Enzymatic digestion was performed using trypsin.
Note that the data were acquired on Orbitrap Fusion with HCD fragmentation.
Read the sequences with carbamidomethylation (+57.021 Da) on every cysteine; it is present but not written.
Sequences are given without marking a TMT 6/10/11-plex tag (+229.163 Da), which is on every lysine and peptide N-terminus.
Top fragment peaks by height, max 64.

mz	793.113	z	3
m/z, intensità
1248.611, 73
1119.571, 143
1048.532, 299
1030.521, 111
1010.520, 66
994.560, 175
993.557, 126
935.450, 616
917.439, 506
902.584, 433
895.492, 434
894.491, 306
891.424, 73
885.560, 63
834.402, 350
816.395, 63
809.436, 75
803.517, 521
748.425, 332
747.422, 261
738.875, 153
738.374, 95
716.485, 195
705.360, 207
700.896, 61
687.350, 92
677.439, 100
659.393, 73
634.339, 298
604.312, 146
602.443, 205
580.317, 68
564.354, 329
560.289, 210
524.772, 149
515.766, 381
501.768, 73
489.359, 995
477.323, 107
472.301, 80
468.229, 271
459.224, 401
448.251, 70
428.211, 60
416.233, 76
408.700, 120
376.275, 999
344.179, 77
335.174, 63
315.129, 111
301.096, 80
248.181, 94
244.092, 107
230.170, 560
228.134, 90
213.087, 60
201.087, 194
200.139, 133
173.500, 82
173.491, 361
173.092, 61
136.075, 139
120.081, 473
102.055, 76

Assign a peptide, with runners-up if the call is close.
ADSTTETIAENIVSNILK (prob. 99%)

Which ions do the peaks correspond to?
| m/z | ion |
|---|---|
| 102.055 | imm E |
| 173.092 | int AE-28 |
| 200.139 | int NI-28 |
| 201.087 | int AE |
| 228.134 | int NI |
| 230.170 | cleaved tag |
| 244.092 | int EN |
| 315.129 | int AEN |
| 344.179 | int ETI |
| 376.275 | y1 |
| 416.233 | b2 |
| 428.211 | int IAEN |
| 489.359 | y2 |
| 602.443 | y3 |
| 604.312 | b4 |
| 687.350 | b5-18 |
| 705.360 | b5 |
| 716.485 | y4 |
| 803.517 | y5 |
| 816.395 | b6-18 |
| 834.402 | b6 |
| 885.560 | y6-17 |
| 902.584 | y6 |
| 917.439 | b7-18 |
| 935.450 | b7 |
| 1030.521 | b8-18 |
| 1048.532 | b8 |
| 1119.571 | b9 |
| 1248.611 | b10 |

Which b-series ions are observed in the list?
b2, b4, b5, b6, b7, b8, b9 and b10.